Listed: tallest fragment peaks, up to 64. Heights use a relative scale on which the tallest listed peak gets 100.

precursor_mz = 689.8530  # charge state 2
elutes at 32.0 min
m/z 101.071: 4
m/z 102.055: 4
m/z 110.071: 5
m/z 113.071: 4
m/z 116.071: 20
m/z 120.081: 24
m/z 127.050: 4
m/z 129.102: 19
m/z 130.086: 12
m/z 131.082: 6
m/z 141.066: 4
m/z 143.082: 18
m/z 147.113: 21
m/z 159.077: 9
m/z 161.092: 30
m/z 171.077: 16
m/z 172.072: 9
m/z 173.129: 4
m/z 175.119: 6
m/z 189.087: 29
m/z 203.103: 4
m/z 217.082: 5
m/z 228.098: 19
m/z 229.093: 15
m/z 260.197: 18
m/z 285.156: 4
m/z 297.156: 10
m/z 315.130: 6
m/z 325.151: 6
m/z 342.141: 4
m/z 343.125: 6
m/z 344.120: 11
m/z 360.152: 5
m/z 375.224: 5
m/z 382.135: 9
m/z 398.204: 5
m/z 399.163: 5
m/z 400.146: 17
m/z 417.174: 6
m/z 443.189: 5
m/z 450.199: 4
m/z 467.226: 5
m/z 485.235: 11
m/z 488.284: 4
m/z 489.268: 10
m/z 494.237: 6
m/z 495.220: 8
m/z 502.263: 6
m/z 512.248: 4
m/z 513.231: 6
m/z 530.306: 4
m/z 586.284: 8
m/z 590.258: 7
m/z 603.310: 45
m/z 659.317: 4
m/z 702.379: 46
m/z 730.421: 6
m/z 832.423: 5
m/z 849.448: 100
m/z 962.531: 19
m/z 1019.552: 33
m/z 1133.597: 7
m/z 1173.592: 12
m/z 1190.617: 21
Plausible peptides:
#1 STGNGLFVNNDLK, 0.99
Theoretical neutral mass: 1377.6888 Da
Precursor mass error: +1.9 ppm
Bond coverage: 11 of 12
Peptide ends: one end was not made by the enzyme
Order not fixed by the main ion series: S1-T2
Peak assignments:
| m/z | ion |
|---|---|
| 147.11 | y1 |
| 260.20 | y2 |
| 375.22 | y3 |
| 489.27 | y4 |
| 603.31 | y5 |
| 702.38 | y6 |
| 849.45 | y7 |
| 962.53 | y8 |
| 1019.55 | y9 |
| 1133.60 | y10 |
| 1190.62 | y11 |
| 189.09 | b2 |
| 360.15 | b4 |
| 417.17 | b5 |
| 129.10 | y1-18 |
| 130.09 | y1-17 |
| 586.28 | y5-17 |
| 832.42 | y7-17 |
| 1173.59 | y11-17 |
| 171.08 | b2-18 |
| 228.10 | b3-18 |
| 342.14 | b4-18 |
| 343.13 | b4-17 |
| 399.16 | b5-18 |
| 400.15 | b5-17 |
| 512.25 | b6-18 |
| 513.23 | b6-17 |
| 659.32 | b7-18 |
| 161.09 | a2 |
| 131.08 | internal TG-28 |
| 141.07 | internal TG-18 |
| 159.08 | internal TG |
| 172.07 | internal GN |
| 229.09 | internal NN |
| 285.16 | internal NGL |
| 344.12 | internal NND |
| 443.19 | internal VNND |
| 120.08 | F immonium |

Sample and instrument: Sample organism: Mus musculus. Experimental condition: material: blood plasma. Peptides were produced with trypsin as the protease. The fragments were produced by HCD.